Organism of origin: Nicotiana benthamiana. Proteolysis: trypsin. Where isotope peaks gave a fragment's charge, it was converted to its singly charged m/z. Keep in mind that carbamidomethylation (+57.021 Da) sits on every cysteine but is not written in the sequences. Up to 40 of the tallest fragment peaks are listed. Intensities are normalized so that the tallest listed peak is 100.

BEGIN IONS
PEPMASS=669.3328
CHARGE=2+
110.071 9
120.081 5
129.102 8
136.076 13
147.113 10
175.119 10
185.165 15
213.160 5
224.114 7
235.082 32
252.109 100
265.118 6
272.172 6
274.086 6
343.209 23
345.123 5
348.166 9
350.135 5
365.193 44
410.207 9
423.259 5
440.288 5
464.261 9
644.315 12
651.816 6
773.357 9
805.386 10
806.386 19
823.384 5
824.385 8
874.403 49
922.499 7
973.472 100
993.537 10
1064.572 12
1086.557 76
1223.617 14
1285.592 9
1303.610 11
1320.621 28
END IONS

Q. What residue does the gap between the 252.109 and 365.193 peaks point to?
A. The step is 113.084; leucine or isoleucine (L/I) has residue mass 113.084 and matches it.

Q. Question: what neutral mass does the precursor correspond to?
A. Using (m/z − 1.00728) × 2, the mass is 1336.651 Da.

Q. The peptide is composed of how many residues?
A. A total of 11 residues.

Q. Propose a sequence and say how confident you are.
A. NHIVTEWDAPR, 99%

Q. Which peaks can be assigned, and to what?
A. immonium H 110.071; y1+ 175.119; int IV-CO 185.165; int IV 213.160; a2+ 224.114; b2-NH3+ 235.082; b2+ 252.109; y2+ 272.172; y3+ 343.209; b3-NH3+ 348.166; b3+ 365.193; b4+ 464.261; y5+ 644.315; y6+ 773.357; y7+ 874.403; y8+ 973.472; y9+ 1086.557; y10+ 1223.617

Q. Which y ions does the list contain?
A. y1, y2, y3, y5, y6, y7, y8, y9 and y10.

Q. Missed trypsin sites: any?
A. None present.